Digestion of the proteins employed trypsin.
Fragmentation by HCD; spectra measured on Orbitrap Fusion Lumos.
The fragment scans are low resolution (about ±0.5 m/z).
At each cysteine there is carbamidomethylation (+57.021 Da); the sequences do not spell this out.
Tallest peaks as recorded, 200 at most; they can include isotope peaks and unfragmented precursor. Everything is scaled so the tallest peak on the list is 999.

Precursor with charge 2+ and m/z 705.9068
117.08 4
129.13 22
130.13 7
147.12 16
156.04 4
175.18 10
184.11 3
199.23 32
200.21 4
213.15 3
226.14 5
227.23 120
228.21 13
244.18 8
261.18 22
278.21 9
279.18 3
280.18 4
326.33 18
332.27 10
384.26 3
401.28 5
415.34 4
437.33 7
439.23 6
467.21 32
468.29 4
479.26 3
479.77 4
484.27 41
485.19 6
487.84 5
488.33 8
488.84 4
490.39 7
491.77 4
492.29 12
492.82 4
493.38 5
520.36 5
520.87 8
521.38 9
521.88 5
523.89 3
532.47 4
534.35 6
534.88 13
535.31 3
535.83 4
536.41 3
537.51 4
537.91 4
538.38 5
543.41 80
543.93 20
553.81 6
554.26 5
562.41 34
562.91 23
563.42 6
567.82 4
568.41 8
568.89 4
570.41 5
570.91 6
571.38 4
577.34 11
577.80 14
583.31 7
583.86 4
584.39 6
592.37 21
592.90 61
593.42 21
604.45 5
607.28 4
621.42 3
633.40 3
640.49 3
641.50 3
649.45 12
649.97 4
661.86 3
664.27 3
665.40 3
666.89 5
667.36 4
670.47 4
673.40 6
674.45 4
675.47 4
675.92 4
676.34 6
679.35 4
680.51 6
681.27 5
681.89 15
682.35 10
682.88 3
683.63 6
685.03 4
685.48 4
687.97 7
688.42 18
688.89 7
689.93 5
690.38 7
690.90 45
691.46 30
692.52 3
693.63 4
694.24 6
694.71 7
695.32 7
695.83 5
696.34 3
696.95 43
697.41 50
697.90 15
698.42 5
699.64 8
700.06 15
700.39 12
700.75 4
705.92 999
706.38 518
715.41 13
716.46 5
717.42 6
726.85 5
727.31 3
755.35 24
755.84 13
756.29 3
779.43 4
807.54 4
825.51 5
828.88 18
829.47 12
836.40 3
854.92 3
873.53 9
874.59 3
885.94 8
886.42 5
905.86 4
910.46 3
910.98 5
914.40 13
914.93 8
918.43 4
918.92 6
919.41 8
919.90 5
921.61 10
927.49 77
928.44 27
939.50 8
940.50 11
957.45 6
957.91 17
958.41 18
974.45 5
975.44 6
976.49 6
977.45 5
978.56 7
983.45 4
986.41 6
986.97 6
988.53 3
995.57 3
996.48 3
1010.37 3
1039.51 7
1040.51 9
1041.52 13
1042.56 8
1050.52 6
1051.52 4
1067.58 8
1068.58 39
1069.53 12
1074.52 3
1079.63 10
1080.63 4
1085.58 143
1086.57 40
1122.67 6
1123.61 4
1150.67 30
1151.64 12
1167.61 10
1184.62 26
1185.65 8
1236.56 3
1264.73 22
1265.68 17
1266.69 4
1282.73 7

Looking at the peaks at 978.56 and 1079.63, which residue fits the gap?
Peak-to-peak difference 101.07; matches threonine (T), residue mass 101.05.

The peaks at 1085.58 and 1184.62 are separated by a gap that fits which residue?
Measured gap 99.04 versus residue mass 99.07: a match to valine (V).

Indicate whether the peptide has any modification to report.
None to report.

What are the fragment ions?
147.12 y1 | 261.18 y2 | 332.27 y3 | 717.42 y7 | 873.53 y8 | 988.53 y9 | 1085.58 y10 | 543.41 y10^2 | 1184.62 y11 | 592.90 y11^2 | 649.45 y12^2 | 227.23 b2 | 326.33 b3 | 538.38 b5 | 807.54 b7 | 921.61 b8 | 978.56 b9 | 1079.63 b10 | 1150.67 b11 | 1264.73 b12 | 129.13 y1-18 | 244.18 y2-17 | 700.39 y7-17 | 1067.58 y10-18 | 1068.58 y10-17 | 520.36 b5-18 | 199.23 a2 | 696.95 prec-18^2 | 874.59 y8+i | 1069.53 y10-17+i | 1080.63 b10+i | 1086.57 y10+i | 1151.64 b11+i | 1185.65 y11+i | 1265.68 b12+i

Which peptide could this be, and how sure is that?
LLVPDRINGTANK
Match probability: 99%

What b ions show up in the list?
b2, b3, b5, b7, b8, b9, b10, b11 and b12.

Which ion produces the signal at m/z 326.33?
That's b3 at m/z 326.33, in other words the first 3 residues (LLV), charge 1+.